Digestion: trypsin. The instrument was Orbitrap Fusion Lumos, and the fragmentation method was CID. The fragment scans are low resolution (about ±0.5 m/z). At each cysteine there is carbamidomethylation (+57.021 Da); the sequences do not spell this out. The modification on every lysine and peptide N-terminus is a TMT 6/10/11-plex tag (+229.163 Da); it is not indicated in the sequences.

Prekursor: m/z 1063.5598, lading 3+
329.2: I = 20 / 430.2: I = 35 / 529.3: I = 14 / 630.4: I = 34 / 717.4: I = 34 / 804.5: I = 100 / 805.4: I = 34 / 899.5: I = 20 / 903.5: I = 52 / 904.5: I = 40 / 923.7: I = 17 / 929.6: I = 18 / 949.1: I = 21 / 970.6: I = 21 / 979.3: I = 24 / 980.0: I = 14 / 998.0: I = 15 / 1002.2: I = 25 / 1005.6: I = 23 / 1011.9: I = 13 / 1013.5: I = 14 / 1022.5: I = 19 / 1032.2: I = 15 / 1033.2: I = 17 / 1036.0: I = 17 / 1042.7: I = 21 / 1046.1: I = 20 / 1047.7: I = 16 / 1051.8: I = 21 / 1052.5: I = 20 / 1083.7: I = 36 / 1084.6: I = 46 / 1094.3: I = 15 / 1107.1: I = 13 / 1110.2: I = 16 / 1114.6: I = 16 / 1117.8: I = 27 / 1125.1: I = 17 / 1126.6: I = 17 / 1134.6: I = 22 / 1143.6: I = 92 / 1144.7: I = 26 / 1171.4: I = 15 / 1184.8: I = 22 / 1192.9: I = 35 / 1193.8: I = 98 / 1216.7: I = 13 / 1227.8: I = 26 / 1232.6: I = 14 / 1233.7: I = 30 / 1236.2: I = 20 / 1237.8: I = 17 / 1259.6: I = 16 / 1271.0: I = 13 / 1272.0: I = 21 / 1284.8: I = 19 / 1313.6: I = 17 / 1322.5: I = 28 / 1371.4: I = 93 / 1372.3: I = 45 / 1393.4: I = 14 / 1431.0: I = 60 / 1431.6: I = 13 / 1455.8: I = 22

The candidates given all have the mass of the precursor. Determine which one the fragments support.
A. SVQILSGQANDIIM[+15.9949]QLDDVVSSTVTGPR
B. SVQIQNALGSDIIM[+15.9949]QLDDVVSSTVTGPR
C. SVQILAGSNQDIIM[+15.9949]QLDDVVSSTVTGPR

B. Matched b and y fragment ions: 14 for A, 17 for B and 13 for C.

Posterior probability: 99%
Annotation: 329.2 = y3+, 430.2 = y4+, 529.3 = y5+, 630.4 = y6+, 717.4 = y7+, 804.5 = y8+, 805.4 = y8+ M+1, 899.5 = b6+, 903.5 = y9+, 970.6 = b7+, 979.3 = b16++, 1083.7 = b8+, 1094.3 = b18++, 1110.2 = y21++, 1134.6 = b19-H2O++, 1143.6 = b19++, 1192.9 = b20++, 1227.8 = b10+ or b21-H2O++, 1232.6 = y12+, 1371.4 = b24-H2O++, 1431.0 = b25++, 1455.8 = b12+